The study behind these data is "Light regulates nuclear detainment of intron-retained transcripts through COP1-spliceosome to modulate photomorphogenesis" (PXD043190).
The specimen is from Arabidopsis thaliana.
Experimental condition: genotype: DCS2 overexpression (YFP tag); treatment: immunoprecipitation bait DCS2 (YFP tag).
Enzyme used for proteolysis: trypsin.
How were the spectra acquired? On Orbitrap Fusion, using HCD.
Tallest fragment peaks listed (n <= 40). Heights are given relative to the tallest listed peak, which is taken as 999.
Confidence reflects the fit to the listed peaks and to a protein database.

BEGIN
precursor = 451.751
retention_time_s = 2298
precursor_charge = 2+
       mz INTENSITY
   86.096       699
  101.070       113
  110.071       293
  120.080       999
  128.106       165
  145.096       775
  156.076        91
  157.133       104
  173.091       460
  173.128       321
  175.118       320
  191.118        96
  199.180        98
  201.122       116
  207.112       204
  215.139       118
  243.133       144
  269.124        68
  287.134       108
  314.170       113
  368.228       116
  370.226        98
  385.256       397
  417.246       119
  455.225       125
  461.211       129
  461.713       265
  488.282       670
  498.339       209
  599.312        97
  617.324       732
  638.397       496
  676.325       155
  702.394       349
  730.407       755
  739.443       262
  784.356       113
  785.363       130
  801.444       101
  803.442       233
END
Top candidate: TALEAIER
Confidence in the match: secure
Modified residues: none | Elemental formula: C38H67N11O14 | Neutral mass: 901.487 Da | Order not fixed by the main ion series: I6-E7
Fragment assignments: {"86.096": "imm(L/I)", "145.096": "a2", "173.091": "b2", "175.118": "y1", "215.139": "internal-LE-CO", "243.133": "internal-LE", "287.134": "y2-NH3", "314.170": "internal-ALE", "417.246": "y3", "488.282": "y4", "599.312": "y5-H2O", "617.324": "y5", "730.407": "y6", "801.444": "y7"}